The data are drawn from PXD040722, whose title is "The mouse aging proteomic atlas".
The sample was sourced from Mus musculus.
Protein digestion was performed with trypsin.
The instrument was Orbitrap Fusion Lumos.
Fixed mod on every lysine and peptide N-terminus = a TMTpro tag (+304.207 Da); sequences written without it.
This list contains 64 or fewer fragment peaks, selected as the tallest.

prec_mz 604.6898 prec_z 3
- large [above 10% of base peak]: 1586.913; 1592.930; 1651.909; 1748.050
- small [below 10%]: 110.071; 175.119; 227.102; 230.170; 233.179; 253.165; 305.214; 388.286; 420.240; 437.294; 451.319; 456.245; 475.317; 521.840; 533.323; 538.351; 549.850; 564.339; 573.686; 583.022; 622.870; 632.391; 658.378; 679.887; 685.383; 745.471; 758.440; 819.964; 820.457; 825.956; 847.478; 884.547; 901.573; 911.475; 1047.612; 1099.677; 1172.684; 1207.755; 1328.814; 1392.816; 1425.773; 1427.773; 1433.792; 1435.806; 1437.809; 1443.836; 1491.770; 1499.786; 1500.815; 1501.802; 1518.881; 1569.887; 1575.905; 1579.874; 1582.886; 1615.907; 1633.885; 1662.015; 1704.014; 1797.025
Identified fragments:
- y1, 451.319
- y2, 538.351
- y3, 685.383
- y5, 911.475
- y5++, 456.245
- y9, 1392.816
- b1, 420.240
- b2, 533.323
- b3, 632.391
- b4, 745.471
- b5, 901.573
- b7++, 564.339
- y5-CH4SO, 847.478
- y9-CH4SO, 1328.814
- b5-NH3, 884.547
- tag ion, 305.214
Plausible peptides:
- DIVLRPEM(+15.99)SK: 0.90
Chemical formula: C67[13C]14H140N16[15N]4O23S
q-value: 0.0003
Precursor neutral mass: 1811.048 Da
Stretches of unproven order: P6-E7